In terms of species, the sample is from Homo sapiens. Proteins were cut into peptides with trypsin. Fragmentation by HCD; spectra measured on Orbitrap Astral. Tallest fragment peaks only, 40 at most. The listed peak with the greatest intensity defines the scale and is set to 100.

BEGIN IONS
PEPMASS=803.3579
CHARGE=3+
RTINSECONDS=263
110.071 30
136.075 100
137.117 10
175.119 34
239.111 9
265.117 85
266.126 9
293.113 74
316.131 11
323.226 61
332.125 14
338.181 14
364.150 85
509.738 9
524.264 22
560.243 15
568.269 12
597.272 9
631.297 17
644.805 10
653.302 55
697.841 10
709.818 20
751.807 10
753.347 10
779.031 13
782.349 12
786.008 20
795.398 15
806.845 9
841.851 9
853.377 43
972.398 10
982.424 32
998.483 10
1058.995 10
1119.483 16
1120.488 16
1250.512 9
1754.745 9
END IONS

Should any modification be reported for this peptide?
Yes, it has a TMTpro tag on the N-terminus.

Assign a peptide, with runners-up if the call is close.
[+304.2071]-YEAMASSNMHEAEEWYR - confident, 99%

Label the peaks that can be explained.
110.071 imm(H)
136.075 imm(Y)
175.119 y_1
332.125 internal EAM
338.181 y_2
524.264 y_3
560.243 y_8 2+
653.302 y_4
782.349 y_5
853.377 y_6
982.424 y_7
1119.483 y_8
1120.488 y_8 13C
1250.512 y_9

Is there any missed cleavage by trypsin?
Count: 0.

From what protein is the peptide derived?
Glial fibrillary acidic protein (GFAP, P14136), residues 242 to 258.

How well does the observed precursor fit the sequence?
Using the theoretical m/z of 803.3584, one obtains an error of -0.6 ppm.